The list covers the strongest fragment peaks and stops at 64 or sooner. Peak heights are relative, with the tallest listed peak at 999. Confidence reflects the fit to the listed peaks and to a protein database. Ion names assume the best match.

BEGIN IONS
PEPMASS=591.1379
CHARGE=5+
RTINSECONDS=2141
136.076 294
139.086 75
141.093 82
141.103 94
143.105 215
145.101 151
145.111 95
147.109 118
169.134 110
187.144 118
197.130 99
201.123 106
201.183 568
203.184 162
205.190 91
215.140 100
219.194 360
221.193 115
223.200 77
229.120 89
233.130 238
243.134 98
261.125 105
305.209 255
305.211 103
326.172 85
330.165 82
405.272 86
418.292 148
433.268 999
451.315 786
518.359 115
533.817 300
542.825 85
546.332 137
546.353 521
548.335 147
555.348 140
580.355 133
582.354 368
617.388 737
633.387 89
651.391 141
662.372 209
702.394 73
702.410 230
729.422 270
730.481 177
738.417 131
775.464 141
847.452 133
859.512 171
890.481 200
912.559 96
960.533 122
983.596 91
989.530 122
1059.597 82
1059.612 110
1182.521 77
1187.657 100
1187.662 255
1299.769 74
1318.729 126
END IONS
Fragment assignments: 451.315 y1 | 582.354 y2 | 729.422 y3 | 989.530 y5 | 433.268 b1 | 546.353 b2 | 617.388 b3 | 859.512 b5 | 405.272 a1 | 518.359 a2 | 330.165 internal-TID | 662.372 internal-NK(+304.21)D | 136.076 immonium Y | 305.211 cleaved tag
First choice: (+304.21)-QLALETIDINK(+304.21)DPYFMK(+304.21) (confidence 99%)
Chemical formula: C114[13C]21H219N30[15N]3O37S
Calculated mass: 2950.6606 Da
Error: -2.5 ppm
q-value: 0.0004
Species: Mus musculus
Neutral mass: 2950.653 Da
Probably co-isolated: (+304.21)-IHFPLATYAPVISAEK(+304.21) (4+), giving 555.348 b2 | 580.355 y2 | 651.391 y3 | 912.559 b5 | 983.596 b6 | 1318.729 b9

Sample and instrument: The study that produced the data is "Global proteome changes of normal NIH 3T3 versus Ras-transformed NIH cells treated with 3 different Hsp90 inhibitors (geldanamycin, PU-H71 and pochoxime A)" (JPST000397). The biological material was derived from Mus musculus. Experimental condition: material: cultured fibroblast cells; time: 24 h treatment; medium: DMEM with 10% fetal bovine serum; mixed in run: normal NIH-3T3 and Ras-transformed NIH-3T3 cells treated with vehicle (DMSO), geldanamycin, PU-H71 or pochoxime A. Digestion protease: trypsin. The spectra were recorded on TripleTOF 5600.